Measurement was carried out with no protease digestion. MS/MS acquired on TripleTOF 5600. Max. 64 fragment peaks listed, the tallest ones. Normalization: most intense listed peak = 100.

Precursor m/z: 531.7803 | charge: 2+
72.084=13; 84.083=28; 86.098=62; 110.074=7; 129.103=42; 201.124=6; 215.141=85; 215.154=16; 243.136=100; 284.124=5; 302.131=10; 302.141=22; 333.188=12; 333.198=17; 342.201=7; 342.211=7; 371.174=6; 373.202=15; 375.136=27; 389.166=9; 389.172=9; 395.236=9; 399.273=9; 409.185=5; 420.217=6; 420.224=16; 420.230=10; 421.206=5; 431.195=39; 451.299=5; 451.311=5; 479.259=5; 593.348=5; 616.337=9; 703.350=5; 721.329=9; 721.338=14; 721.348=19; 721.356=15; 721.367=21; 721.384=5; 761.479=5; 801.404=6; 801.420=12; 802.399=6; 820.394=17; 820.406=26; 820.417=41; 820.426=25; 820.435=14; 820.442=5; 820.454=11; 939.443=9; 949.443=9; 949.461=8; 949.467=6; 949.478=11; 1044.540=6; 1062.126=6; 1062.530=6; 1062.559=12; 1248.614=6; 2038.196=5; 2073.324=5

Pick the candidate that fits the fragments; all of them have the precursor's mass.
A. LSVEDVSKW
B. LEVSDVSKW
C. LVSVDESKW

B fits best. Match counts for b and y ions: 4 for A, 7 for B and 3 for C.

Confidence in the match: firm, 99%
Fragment ions:
ion	m/z
L/I immonium	86.098
a2	215.141
b2	243.136
internal VSD-H2O	284.124
internal VSD	302.131
y2	333.188
b3	342.201
internal SDVS	389.166
y3	420.224
y6	721.348
y7-H2O	802.399
y7	820.417
y8	949.461